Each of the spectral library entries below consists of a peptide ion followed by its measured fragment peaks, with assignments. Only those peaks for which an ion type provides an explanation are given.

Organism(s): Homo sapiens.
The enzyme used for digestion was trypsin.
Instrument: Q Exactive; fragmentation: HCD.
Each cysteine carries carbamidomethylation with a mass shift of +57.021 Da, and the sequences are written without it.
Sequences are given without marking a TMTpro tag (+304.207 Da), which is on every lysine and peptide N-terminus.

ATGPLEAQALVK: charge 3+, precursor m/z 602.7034
534.321:999 [b3];
451.320:781 [y1];
550.388:463 [y2];
744.457:413 [b5];
305.214:231 [whole tag];
873.501:220 [b6];
376.252:213 [b1];
663.473:190 [y3];
102.055:186 [imm(E)];
200.103:156 [AQ internal];
101.071:135 [imm(Q)];
944.536:130 [b7];
477.299:114 [b2];
716.462:114 [a5];
734.509:102 [y4]
P(correct): 99%

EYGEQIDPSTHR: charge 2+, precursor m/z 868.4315
175.119:999 [y1];
1139.554:807 [b7];
434.257:702 [b1];
580.283:599 [y5-NH3];
110.072:339 [imm(H)];
911.444:253 [b5];
295.151:230 [y2-NH3];
783.384:227 [b4];
406.262:190 [a1];
312.177:182 [y2];
1302.609:179 [y11];
158.092:154 [y1-NH3];
239.114:136 [TH internal];
305.215:131 [whole tag];
423.199:117 [PSTH internal];
953.479:107 [y8];
654.340:97 [b3];
695.312:95 [y6-NH3];
755.390:92 [a4];
413.225:89 [y3];
1024.530:88 [b6];
712.337:74 [y6];
569.325:72 [a2];
396.198:72 [y3-NH3]
P(correct): 99%

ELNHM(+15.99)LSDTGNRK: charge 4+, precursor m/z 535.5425
110.072:999 [imm(H)];
661.384:568 [b3];
434.257:253 [b1];
440.270:227 [y5++];
547.342:177 [b2];
639.361:156 [y9-CH4SO++];
597.842:144 [y8++];
399.725:131 [b4++];
541.300:105 [y7++];
305.214:95 [whole tag];
633.389:94 [a3];
391.212:90 [b4-NH3++];
451.320:76 [y1];
406.262:52 [a1];
473.242:52 [b5++];
497.786:41 [y6++];
519.348:36 [a2];
671.359:32 [y9++]
P(correct): 99%

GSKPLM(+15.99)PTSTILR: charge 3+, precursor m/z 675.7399
175.119:999 [y1];
305.214:513 [whole tag];
1080.641:451 [y10-CH4SO];
787.467:418 [y7];
654.406:415 [p-CH4SO+++];
441.289:324 [b3++];
1646.956:215 [y12-NH3];
546.357:215 [b5++];
870.505:165 [y8-CH4SO];
158.092:162 [y1-NH3];
449.267:148 [b2];
589.367:144 [y5];
619.874:140 [b6++];
362.236:139 [b1]
P(correct): 99%

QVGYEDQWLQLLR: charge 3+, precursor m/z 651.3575
136.076:999 [imm(Y)];
433.273:906 [b1];
589.363:806 [b3];
159.092:724 [imm(W)];
642.430:501 [y5];
175.119:478 [y1];
529.346:362 [y4];
828.509:328 [y6];
532.342:312 [b2];
752.426:248 [b4];
401.287:176 [y3];
242.150:175 [LQ internal];
288.203:174 [y2];
193.097:168 [GY-CO internal];
102.055:155 [imm(E)];
405.278:142 [a1];
939.542:141 [y7-NH3];
724.431:138 [a4];
244.093:129 [DQ internal];
996.497:127 [b6];
305.214:123 [whole tag];
1071.595:117 [y8];
1124.553:117 [b7];
101.071:112 [imm(Q)];
956.569:109 [y7];
881.469:105 [b5];
504.346:100 [a2];
271.176:99 [y2-NH3];
512.318:84 [y4-NH3];
158.092:74 [y1-NH3];
355.234:67 [LQL internal];
221.092:67 [GY internal]
P(correct): 99%

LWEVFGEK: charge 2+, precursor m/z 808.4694
418.297:999 [b1];
733.418:794 [b3];
305.213:526 [whole tag];
390.302:453 [a1];
637.382:425 [y3];
451.319:402 [y1];
784.451:402 [y4];
832.487:387 [b4];
604.377:282 [b2];
883.518:194 [y5];
1198.640:140 [y7];
979.555:127 [b5];
705.424:121 [a3];
580.361:118 [y2];
1012.563:103 [y6];
316.128:101 [WE internal];
576.381:99 [a2];
804.491:99 [a4];
102.055:97 [imm(E)]
P(correct): 99%